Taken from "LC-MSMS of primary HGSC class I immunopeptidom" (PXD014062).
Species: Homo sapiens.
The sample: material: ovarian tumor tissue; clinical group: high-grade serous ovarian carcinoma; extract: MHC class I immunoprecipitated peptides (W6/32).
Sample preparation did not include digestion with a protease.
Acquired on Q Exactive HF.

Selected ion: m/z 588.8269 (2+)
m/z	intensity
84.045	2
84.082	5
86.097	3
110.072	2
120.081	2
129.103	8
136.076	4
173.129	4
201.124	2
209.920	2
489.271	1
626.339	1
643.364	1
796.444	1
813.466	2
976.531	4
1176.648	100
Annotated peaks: [(643.364, "y6"), (813.466, "y8"), (976.531, "y9"), (201.124, "b2"), (626.339, "y6-17"), (796.444, "y8-17"), (173.129, "a2"), (1176.648, "p"), (86.097, "L/I immonium"), (136.076, "Y immonium")]
Sequences that fit:
1. SLYGLGASRPR | 0.90
Mods: none
Share of listed intensity explained: 85%
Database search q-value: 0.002
Source protein: Keratin, type II cytoskeletal 7 (KRT7, P08729)
Protein positions: 38-48
Observed mass: 1175.639 Da
Stretches of unproven order: S1-L2, G4-L5, G6-R11